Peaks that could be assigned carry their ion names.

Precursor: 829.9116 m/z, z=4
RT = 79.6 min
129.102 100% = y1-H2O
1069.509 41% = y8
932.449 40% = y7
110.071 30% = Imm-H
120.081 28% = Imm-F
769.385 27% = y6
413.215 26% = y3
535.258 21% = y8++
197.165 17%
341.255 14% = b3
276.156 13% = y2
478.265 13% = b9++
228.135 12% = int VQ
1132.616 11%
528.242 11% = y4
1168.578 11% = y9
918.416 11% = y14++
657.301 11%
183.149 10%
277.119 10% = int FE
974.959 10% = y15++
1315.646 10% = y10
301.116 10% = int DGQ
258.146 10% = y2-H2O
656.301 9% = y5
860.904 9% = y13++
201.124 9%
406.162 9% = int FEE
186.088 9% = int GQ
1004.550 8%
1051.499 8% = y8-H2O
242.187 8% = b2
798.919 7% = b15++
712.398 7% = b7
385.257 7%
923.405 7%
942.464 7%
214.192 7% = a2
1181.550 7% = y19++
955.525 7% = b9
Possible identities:
1) KIVQAGDKDLDGQLDFEEFVHYLQDHEK [0.99]
Elemental formula: C148H222N38O49
Theoretical neutral mass: 3315.6048 Da
Precursor mass error: +3.8 ppm
Matched intensity: 86%
Bonds covered: 16 of 27
Protein: Mitochondrial adenyl nucleotide antiporter SLC25A25 (SLC25A25, Q6KCM7)
Precursor neutral mass: 3315.617 Da

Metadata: Taxonomy: Homo sapiens. The sample: clinical group: histologically normal; time: adult; material: frontal cortex; extract: basic reversed-phase peptide fractionation; method: basic reversed-phase fractionation, LTQ Orbitrap Elite; fraction: 12. Acquired with HCD fragmentation.